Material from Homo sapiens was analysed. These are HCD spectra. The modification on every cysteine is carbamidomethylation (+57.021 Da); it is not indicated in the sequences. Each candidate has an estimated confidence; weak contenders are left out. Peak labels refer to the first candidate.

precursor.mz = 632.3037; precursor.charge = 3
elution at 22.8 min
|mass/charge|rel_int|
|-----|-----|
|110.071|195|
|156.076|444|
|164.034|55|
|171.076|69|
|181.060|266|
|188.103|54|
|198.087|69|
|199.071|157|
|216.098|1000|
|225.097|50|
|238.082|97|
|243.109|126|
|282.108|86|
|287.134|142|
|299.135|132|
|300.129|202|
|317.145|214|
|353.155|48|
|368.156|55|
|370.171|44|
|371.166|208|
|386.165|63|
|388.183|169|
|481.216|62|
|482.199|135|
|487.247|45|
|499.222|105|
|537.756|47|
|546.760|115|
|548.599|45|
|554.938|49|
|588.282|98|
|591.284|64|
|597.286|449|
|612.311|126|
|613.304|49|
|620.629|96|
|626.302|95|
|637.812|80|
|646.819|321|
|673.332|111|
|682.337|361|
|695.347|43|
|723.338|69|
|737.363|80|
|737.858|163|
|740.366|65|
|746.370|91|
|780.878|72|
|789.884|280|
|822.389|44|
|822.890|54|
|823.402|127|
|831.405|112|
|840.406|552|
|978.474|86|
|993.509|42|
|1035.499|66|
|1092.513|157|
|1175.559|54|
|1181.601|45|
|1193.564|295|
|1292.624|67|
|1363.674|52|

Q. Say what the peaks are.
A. 110.071 immonium H | 156.076 y1 | 188.103 a2 | 198.087 b2-H2O | 199.071 b2-NH3 | 216.098 b2 | 225.097 y2-H2O | 243.109 y2 | 287.134 SQA internal | 299.135 b3-H2O | 300.129 y3 | 317.145 b3 | 353.155 y4-H2O | 371.166 y4 | 386.165 b4-H2O | 388.183 TSQA internal | 481.216 y5-H2O | 482.199 y5-NH3 | 499.222 y5 | 537.756 y11-H2O 2+ | 546.760 y11 2+ | 588.282 y12-H2O 2+ | 597.286 y12 2+ | 612.311 y6 | 626.302 precursor-H2O 3+ | 637.812 y13-H2O 2+ | 646.819 y13 2+ | 673.332 y14-H2O 2+ | 682.337 y14 2+ | 723.338 y7-NH3 | 737.363 y15-H2O 2+ | 737.858 y15-NH3 2+ | 740.366 y7 | 746.370 y15 2+ | 780.878 y16-H2O 2+ | 789.884 y16 2+ | 823.402 y8-H2O | 831.405 y17-H2O 2+ | 840.406 y17 2+ | 978.474 y9 | 1035.499 y10 | 1092.513 y11 | 1175.559 y12-H2O | 1193.564 y12 | 1292.624 y13 | 1363.674 y14

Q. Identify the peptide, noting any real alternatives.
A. SQTSQAVTGGHTQIQAGSH
Reliability: 99%